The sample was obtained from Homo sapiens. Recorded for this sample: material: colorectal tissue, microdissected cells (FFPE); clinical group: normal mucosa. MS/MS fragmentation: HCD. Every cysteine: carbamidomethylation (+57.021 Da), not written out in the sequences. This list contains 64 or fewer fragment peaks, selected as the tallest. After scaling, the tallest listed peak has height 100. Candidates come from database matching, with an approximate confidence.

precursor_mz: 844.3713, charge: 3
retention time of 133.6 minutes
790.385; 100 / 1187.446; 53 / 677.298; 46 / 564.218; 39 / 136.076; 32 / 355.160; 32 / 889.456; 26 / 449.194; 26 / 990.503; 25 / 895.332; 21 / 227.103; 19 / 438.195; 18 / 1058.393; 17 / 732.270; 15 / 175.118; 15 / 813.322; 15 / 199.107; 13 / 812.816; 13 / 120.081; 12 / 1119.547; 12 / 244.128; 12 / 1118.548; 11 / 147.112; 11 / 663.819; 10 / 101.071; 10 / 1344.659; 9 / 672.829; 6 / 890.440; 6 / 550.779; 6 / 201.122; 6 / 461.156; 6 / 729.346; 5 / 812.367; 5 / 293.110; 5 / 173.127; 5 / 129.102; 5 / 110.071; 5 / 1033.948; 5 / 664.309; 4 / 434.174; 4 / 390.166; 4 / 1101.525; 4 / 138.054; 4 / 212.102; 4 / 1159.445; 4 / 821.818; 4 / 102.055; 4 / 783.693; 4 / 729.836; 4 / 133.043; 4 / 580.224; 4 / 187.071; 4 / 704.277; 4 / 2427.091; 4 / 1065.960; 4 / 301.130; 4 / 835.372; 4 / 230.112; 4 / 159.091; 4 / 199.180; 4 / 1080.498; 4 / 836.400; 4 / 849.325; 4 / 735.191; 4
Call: CYHN(+0.98)GVYYEPEQTVLIDNCR
Confidence in the match: 0.99
Molecular formula: C109H159N29O37S2
Calculated mass: 2530.0893 Da
Cleavages seen: 13 of 19
Protein: IgGFc-binding protein (FCGBP, Q9Y6R7)
Protein's organism: Homo sapiens
Neutral mass: 2530.092 Da
Peak annotations: 101.071 [imm. Q] | 102.055 [imm. E] | 110.071 [imm. H] | 133.043 [a1] | 136.076 [imm. Y] | 173.127 [internal TV-CO] | 175.118 [y1] | 199.107 [internal EP-CO] | 201.122 [internal TV] | 212.102 [internal QT-H2O] | 227.103 [internal EP] | 230.112 [internal QT] | 293.110 [internal YE] | 301.130 [internal YH] | 355.160 [internal PEQ] | 390.166 [internal YEP] | 449.194 [y3] | 461.156 [b3] | 550.779 [y9-H2O^2+] | 564.218 [y4] | 663.819 [y11-H2O^2+] | 664.309 [y11-NH3^2+] | 672.829 [y11^2+] | 677.298 [y5] | 704.277 [a6] | 732.270 [b6] | 790.385 [y6] | 812.816 [b13-H2O^2+] | 813.322 [b13-NH3^2+] | 821.818 [b13^2+] | 889.456 [y7] | 895.332 [b7] | 990.503 [y8] | 1058.393 [b8] | 1101.525 [y9-NH3] | 1118.548 [y9] | 1119.547 [y9 M+1] | 1159.445 [a9] | 1187.446 [b9] | 1344.659 [y11]